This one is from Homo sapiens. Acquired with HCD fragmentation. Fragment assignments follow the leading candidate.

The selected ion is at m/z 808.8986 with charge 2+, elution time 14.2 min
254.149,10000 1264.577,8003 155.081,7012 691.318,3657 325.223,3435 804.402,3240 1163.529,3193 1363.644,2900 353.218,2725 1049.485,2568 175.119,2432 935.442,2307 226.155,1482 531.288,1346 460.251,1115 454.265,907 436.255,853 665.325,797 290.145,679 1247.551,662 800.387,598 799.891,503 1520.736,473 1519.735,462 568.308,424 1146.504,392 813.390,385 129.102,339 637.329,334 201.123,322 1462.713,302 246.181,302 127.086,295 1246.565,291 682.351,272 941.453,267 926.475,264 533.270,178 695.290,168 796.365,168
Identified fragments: 175.119 [y1 +R], 290.145 [y2 +D], 460.251 [y4 +GL], 531.288 [y5 +A], 691.318 [y6 +C(+57.02)], 804.402 [y7 +I], 935.442 [y8 +M], 1049.485 [y9 +N], 1163.529 [y10 +N], 1264.577 [y11 +T], 1363.644 [y12 +V], 1462.713 [y13 +V], 1519.735 [y14 +G], 155.081 [b2 +PG], 254.149 [b3 +V], 353.218 [b4 +V], 454.265 [b5 +T], 568.308 [b6 +N], 682.351 [b7 +N], 813.390 [b8 +M], 926.475 [b9 +I], 1146.504 [y10-17], 1246.565 [y11-18], 1247.551 [y11-17], 436.255 [b5-18], 665.325 [b7-17], 796.365 [b8-17], 127.086 [a2], 226.155 [a3], 325.223 [a4], 799.891 [prec-18^2], 800.387 [prec-17^2], 201.123 [internal VT], 1520.736 [y14+i]
Assignment: PGVVTNNMIC(+57.02)AGLDR (0.99)
PTMs: carbamidomethylation on C10; Error: +1.0 ppm; Intensity explained: 98%; Protein match: Kallikrein-10 (KLK10, O43240); Measured neutral mass: 1615.783 Da